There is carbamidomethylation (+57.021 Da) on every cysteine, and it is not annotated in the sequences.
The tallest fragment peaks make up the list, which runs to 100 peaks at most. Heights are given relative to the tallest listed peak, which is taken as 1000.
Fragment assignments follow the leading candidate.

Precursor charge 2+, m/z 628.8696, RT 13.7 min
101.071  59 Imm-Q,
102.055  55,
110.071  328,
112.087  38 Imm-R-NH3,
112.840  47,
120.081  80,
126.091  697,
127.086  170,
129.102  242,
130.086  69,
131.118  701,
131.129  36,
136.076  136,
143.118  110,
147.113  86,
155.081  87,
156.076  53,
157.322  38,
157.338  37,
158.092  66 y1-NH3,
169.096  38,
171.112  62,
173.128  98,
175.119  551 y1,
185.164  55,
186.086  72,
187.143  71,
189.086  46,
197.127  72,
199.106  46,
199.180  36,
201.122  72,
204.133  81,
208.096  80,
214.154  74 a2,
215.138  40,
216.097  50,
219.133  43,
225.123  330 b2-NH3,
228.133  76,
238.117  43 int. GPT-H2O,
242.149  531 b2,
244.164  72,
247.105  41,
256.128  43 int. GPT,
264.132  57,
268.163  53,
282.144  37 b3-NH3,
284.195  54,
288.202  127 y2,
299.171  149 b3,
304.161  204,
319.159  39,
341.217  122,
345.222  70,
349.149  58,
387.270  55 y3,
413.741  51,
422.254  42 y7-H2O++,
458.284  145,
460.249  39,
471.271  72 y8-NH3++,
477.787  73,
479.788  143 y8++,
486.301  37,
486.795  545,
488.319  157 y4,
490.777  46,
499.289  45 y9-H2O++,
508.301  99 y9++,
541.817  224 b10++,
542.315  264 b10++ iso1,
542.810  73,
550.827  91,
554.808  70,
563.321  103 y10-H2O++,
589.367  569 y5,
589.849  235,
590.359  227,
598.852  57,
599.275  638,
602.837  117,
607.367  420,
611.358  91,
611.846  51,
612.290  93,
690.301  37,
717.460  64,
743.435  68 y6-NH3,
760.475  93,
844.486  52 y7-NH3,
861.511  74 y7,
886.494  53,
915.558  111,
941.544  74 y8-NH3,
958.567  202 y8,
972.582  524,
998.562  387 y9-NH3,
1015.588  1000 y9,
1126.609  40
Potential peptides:
* LQGPTK[Carbamyl]TTVLR - 90%
PTMs: carbamylation on K6 | Precursor error: -0.1 ppm | Matched intensity: 39% | Organism: Streptomyces coelicolor | Precursor neutral mass: 1255.725 Da

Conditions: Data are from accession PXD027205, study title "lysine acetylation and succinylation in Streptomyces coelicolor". The material is from Streptomyces coelicolor. Sample conditions: strain: M145; material: mycelium cells; medium: TSB with 50 mM glucose; time: log phase, 2 days. The peptides result from digestion with trypsin. The instrument was Q Exactive HF-X, and the fragmentation method was HCD.